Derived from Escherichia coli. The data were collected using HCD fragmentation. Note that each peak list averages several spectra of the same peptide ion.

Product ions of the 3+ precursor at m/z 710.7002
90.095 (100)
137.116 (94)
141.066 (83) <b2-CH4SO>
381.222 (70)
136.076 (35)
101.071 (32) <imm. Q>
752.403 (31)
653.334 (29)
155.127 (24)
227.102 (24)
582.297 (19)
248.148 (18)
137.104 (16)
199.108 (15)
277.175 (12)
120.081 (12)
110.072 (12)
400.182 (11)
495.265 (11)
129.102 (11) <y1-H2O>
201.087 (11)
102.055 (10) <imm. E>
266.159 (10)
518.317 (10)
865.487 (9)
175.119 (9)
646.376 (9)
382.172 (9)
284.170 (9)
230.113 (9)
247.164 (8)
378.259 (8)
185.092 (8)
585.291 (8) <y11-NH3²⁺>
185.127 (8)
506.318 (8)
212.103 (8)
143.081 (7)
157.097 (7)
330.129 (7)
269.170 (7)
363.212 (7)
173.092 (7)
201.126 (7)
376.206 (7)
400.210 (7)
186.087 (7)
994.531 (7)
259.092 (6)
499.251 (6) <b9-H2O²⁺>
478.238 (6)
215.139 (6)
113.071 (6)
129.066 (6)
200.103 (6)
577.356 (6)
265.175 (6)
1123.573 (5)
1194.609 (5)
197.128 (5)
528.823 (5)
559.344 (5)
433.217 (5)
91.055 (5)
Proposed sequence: GM[Oxidation]K[Carbamidomethyl]GAIQK[Carbamidomethyl]AEEIVASNPEK
ID confidence: 20%
Next best: YLGGSVHATAGTLRQSIENR, 5%; GM[Oxidation]KGAIQK[Carbamidomethyl]AE[Carbamidomethyl]EIVASNPEK, 5%; GM[Oxidation]KGAIQK[Carbamidomethyl]AEE[Carbamidomethyl]IVASNPEK, 5%; another sequence or form, 65%